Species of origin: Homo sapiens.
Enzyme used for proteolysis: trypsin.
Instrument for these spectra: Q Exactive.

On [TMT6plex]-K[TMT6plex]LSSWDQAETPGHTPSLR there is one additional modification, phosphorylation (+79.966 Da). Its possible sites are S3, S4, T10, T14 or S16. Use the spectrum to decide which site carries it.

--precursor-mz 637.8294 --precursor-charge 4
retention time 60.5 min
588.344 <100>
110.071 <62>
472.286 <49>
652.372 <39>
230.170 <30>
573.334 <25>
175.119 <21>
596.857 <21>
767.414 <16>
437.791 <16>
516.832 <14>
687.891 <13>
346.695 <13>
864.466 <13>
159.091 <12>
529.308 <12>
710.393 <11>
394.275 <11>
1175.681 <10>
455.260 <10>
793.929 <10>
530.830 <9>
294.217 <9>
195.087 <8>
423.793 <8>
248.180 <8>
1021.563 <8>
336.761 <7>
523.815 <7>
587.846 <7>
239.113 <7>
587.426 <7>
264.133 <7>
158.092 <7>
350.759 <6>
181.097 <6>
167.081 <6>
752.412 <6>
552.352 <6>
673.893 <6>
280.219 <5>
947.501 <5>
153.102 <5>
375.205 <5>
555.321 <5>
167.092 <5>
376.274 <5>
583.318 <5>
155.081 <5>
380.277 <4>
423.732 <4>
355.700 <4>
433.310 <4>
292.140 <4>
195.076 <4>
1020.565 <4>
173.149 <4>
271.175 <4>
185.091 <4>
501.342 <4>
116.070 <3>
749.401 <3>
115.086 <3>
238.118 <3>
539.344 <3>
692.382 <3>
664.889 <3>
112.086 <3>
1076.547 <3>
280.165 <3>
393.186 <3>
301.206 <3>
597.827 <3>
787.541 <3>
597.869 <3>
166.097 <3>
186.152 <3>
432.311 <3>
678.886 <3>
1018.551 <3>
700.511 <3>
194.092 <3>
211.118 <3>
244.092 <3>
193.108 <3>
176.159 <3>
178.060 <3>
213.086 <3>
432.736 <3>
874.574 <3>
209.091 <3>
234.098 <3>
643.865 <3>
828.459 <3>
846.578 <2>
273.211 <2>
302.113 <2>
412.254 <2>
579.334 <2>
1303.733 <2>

Answer: T10 ([TMT6plex]-K[TMT6plex]LSSWDQAET[Phospho]PGHTPSLR). With the modification on T10 there is a fit to y5 at 573.334, y7 at 767.414 and y8 at 864.466; with it on T14 there is not. Ion evidence (b4^2+ at 437.791, b6^2+ at 588.344 and b7^2+ at 652.372) fits T10, not S4. The ion evidence from y4 at 472.286, y5 at 573.334 and y7 at 767.414 matches a modified T10 and not a modification on S16.

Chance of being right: 0.99
Assignments:
ion	m/z
immonium H	110.071
immonium R-17	112.086
int. PG	155.081
y1-17	158.092
immonium W	159.091
int. PS-18	167.081
int. GH-28	167.092
y1	175.119
int. PS	185.091
int. GH	195.087
int. HT-28	211.118
tag ion	230.170
int. HT	239.113
int. DQ	244.092
y2-17	271.175
int. PGH	292.140
b1^2+	294.217
int. WD	302.113
y6-18^2+	346.695
b2^2+	350.759
y6^2+	355.700
y7-18^2+	375.205
int. PGHT	393.186
b3^2+	394.275
y8-18^2+	423.732
y8^2+	432.736
b4^2+	437.791
y4-17	455.260
y4	472.286
b5^2+	530.830
y5-18	555.321
y5	573.334
b6-18^2+	579.334
b1	587.426
b6^2+	588.344
b7-17^2+	643.865
b7^2+	652.372
b8-18^2+	678.886
b8^2+	687.891
y6-18	692.382
b2	700.511
y6	710.393
y7-18	749.401
b9^2+	752.412
y7	767.414
b3	787.541
b10-98^2+	793.929
a4	846.578
y8	864.466
b4	874.574
y9-98	947.501
y10-98	1076.547
b6	1175.681
b7	1303.733